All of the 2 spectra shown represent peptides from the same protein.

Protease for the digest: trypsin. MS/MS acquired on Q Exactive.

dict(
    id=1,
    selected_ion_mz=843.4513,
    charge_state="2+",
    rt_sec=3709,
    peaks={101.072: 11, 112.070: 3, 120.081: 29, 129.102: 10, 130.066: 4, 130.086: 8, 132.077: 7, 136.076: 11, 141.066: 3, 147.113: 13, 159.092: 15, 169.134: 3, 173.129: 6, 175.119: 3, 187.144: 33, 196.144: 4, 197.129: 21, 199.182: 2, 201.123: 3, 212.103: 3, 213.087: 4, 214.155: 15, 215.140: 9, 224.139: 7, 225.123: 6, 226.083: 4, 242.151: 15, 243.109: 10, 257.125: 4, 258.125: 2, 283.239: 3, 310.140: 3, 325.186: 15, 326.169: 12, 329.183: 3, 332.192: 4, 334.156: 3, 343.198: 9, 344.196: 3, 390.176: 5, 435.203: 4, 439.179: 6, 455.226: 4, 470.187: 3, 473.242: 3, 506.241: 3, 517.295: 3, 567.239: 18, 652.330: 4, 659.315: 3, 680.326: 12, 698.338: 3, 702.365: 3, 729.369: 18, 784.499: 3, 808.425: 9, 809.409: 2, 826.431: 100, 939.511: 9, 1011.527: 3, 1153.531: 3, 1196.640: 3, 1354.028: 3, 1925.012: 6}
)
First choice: QLTFWALPPDEQIK
Estimated probability: 0.99
Ions assigned: a1 (101.072) | imm(F) (120.081) | y1-H2O (129.102) | y1-NH3 (130.086) | y1 (147.113) | imm(W) (159.092) | internal-LT-CO (187.144) | internal-LT-H2O (197.129) | internal-PD (213.087) | a2 (214.155) | internal-LT (215.140) | b2-H2O (224.139) | b2-NH3 (225.123) | b2 (242.151) | internal-WA (258.125) | internal-PPD (310.140) | b3-H2O (325.186) | b3-NH3 (326.169) | internal-FW (334.156) | b3 (343.198) | internal-TFW (435.203) | internal-PDEQ (470.187) | b4-NH3 (473.242) | internal-TFWA (506.241) | y4 (517.295) | internal-PPDEQ (567.239) | b5-NH3 (659.315) | internal-PPDEQI (680.326) | y6 (729.369) | y7-H2O (808.425) | y7-NH3 (809.409) | y7 (826.431) | y8 (939.511) | y10 (1196.640)

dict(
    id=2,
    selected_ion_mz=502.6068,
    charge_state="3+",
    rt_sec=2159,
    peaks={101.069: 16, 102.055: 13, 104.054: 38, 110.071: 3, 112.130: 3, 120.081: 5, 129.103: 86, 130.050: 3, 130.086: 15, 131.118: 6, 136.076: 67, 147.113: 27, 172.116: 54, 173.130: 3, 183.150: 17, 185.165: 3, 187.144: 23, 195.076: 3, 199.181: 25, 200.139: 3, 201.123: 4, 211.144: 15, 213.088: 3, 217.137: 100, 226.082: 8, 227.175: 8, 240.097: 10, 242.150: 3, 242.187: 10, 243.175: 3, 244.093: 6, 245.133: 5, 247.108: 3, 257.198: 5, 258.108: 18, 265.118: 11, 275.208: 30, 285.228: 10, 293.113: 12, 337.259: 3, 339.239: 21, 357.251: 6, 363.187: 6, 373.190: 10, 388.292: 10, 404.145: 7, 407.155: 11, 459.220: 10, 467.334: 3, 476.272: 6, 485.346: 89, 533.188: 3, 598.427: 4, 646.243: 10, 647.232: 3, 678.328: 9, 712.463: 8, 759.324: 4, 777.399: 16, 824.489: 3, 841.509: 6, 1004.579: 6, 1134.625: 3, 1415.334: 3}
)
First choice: MIQEYENIPLKK
Estimated probability: 0.99
Ions assigned: imm(E) (102.055) | imm(M) (104.054) | y1-H2O (129.103) | y1-NH3 (130.086) | imm(Y) (136.076) | y1 (147.113) | internal-IP-CO (183.150) | internal-IP (211.144) | a2 (217.137) | internal-EN-H2O (226.082) | internal-QE-H2O (240.097) | internal-IQ (242.150) | internal-LK (242.187) | y4^2 (243.175) | internal-EN (244.093) | b2 (245.133) | y2-H2O (257.198) | internal-QE (258.108) | internal-EY-CO (265.118) | y2 (275.208) | internal-EY (293.113) | internal-PLK (339.239) | b3 (373.190) | y3 (388.292) | internal-YEN (407.155) | y4-H2O (467.334) | y4 (485.346) | y5 (598.427) | y7-NH3 (824.489) | y7 (841.509) | y8 (1004.579)

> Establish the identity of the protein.
Rhodanese domain-containing protein (TPE_1769, S6A0L5, Treponema pedis).

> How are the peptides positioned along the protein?
MIQEYENIPLKK (221-232), QLTFWALPPDEQIK (233-246).

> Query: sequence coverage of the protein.
Of 479 residues, they cover 26 (5%).